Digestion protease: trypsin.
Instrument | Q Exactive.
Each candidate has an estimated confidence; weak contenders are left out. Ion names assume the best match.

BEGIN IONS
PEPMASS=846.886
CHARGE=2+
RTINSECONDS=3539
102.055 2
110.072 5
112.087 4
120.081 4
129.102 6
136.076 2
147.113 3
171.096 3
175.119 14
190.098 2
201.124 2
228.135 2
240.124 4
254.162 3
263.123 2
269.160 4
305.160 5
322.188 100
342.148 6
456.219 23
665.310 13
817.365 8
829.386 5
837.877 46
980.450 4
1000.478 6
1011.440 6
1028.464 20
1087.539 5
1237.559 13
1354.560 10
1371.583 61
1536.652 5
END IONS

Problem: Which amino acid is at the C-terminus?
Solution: Arginine, symbol R.

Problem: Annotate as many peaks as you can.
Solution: 175.119: y1+, 322.188: y2+, 665.310: y5+, 980.450: y8+, 1237.559: y10+, 1536.652: y13+, 254.162: b2+, 456.219: b4+, 1028.464: b9+, 1371.583: b12+, 305.160: y2-NH3+, 1011.440: b9-NH3+, 1354.560: b12-NH3+, 837.877: prec-H2O++, 102.055: E immonium, 112.087: R-NH3 immonium, 120.081: F immonium

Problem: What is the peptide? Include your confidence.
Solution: RPSDQEVSEPMDFR
Posterior probability: 0.99

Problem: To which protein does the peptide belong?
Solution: Proto-oncogene c-Rel (REL, P16236), residues 264 to 277.

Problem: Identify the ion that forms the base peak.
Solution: The peak at m/z 322.188 is assigned to y2+, which represents the last 2 residues (FR), charge 1+.

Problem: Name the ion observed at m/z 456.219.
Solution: The peak at m/z 456.219 is assigned to b4+, which represents the first 4 residues (RPSD), charge 1+.